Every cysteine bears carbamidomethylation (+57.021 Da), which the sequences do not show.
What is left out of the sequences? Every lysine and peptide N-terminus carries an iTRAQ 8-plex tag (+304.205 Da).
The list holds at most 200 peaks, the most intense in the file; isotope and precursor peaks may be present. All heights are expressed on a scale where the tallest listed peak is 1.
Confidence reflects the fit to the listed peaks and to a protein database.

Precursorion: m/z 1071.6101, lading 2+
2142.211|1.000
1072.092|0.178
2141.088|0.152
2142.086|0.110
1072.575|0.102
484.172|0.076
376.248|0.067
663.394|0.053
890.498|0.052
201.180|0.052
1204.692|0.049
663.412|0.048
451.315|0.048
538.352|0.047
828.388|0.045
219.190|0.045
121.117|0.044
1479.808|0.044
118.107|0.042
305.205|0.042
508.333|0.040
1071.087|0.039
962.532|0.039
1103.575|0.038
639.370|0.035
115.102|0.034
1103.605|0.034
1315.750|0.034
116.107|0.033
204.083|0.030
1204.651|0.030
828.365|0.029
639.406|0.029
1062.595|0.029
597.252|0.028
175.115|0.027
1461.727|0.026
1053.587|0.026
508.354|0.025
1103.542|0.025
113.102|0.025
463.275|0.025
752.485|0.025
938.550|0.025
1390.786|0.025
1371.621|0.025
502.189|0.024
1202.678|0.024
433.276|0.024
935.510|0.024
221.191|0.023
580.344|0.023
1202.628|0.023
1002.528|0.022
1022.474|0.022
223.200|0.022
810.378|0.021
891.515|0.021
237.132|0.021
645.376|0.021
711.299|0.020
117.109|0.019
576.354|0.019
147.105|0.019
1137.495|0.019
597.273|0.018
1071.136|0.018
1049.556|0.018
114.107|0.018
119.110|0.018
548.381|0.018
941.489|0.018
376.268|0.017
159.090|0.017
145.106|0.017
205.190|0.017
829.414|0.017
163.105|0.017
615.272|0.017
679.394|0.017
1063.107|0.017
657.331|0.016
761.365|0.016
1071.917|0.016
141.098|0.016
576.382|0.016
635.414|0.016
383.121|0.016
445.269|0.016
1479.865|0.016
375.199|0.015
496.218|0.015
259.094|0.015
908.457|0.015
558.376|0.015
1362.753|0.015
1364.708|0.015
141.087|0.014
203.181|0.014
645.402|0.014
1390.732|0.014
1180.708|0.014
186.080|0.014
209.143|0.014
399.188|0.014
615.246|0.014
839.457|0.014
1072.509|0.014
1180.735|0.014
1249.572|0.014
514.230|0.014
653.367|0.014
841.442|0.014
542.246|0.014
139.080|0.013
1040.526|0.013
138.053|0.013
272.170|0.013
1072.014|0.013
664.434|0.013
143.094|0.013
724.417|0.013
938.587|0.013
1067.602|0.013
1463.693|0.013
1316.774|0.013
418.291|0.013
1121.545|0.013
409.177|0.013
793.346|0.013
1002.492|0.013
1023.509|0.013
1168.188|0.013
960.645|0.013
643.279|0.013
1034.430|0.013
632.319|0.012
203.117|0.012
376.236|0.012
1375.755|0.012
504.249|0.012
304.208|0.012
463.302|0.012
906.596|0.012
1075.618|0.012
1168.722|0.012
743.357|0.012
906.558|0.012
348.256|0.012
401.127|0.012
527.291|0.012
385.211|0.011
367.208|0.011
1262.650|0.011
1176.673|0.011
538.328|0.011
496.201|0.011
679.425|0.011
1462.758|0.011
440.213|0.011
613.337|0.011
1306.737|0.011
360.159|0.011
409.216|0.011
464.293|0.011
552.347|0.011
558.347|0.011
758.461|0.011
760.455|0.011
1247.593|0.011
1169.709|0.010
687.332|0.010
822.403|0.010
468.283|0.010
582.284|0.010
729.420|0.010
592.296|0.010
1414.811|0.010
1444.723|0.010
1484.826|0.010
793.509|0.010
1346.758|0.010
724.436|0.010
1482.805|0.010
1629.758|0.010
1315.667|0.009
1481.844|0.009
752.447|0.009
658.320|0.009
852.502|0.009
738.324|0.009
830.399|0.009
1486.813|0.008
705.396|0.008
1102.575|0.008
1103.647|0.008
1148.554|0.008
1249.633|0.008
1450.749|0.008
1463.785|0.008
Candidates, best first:
- ASLSPSDLEWIMGK, moderate, 70%
- ASISIDADIESVWK, very low, 15%
Precursor neutral mass: 2141.206 Da
Fragment assignments (top candidate): [(113.102, "reporter ion"), (114.107, "reporter ion"), (115.102, "reporter ion"), (116.107, "reporter ion"), (117.109, "reporter ion"), (118.107, "reporter ion"), (119.110, "reporter ion"), (121.117, "reporter ion"), (159.090, "immonium W"), (348.256, "a1"), (376.248, "b1"), (445.269, "b2-H2O"), (451.315, "y1"), (463.275, "b2"), (508.333, "y2"), (548.381, "a3"), (558.347, "b3-H2O"), (576.354, "b3"), (639.370, "y3"), (645.376, "b4-H2O"), (663.394, "b4"), (752.447, "y4"), (760.455, "b5"), (938.550, "y5"), (1049.556, "y6-H2O"), (1062.595, "p-H2O(2+)"), (1067.602, "y6"), (1204.651, "b9"), (1364.708, "y9-H2O"), (1390.732, "b10"), (1462.758, "y10-NH3"), (1479.808, "y10")]

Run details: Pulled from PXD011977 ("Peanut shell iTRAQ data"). This sample is of Arachis hypogaea origin. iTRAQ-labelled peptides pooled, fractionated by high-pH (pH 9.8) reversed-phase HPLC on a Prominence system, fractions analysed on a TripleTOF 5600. Sample conditions: run type: fraction series; material: shell; extract: high-pH reversed-phase peptide fraction; itraq channels: mixed treatment conditions. The peptides come from proteins digested with trypsin. The instrument was TripleTOF 5600.